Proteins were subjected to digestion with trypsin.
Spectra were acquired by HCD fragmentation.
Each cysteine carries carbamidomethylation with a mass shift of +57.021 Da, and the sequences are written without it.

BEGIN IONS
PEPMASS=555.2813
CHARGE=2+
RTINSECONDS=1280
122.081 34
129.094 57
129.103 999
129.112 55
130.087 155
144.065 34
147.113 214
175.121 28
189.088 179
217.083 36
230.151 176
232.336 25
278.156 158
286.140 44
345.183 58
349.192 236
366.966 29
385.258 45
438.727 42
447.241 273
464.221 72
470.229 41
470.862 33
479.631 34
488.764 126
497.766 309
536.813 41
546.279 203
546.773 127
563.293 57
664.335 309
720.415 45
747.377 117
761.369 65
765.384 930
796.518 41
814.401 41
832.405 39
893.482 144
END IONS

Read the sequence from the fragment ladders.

The 2+ precursor at m/z 555.2813 corresponds to a neutral mass of 1108.548 Da.

Reading from the C-terminal end, the y series starts at water plus a proton (19.018):
y1 147.113: +128.095 = K
y2 278.156: +131.043 = M
y3 349.192: +71.036 = A
y4 464.221: +115.029 = D
y5 563.293: +99.072 = V
y6 664.335: +101.042 = T
y7 765.384: +101.049 = T
y8 893.482: +128.098 = K
Last y -> MH+ (whole peptide): 216.07 = possibly D + T, or E + S (order not shown)

With a proton (1.007) as the starting point, the b ladder from the N-terminus reads:
b2 217.083: +216.076 = possibly D + T, or E + S (order not shown)
b3 345.183: +128.100 = K
b ion 761.369: +416.186 = residues left unassigned
b ion 832.405: +71.036 = A
Remainder from the last b ion to MH+ minus water: 259.14 = possibly K + M (order not shown)

Result: [216.076 Da]KTTVDAMK, incomplete where a mass is shown.

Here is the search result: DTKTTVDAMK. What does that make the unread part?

The gap of 216.076 is DT, calculated 216.075.
Calculated mass 1108.543 Da; observed 1108.548 Da.

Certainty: 99%
Identified fragments:
y1-18: 129.103
y1-17: 130.087
y1: 147.113
a2: 189.088
b2: 217.083
TK internal: 230.151
y2: 278.156
VDA internal: 286.140
b3: 345.183
y3: 349.192
y8-17^2: 438.727
y8^2: 447.241
y4: 464.221
y9-18^2: 488.764
y9^2: 497.766
precursor-18^2: 546.279
precursor-17^2: 546.773
y5: 563.293
y6: 664.335
y7-18: 747.377
b7: 761.369
y7: 765.384
b8-18: 814.401
b8: 832.405
y8: 893.482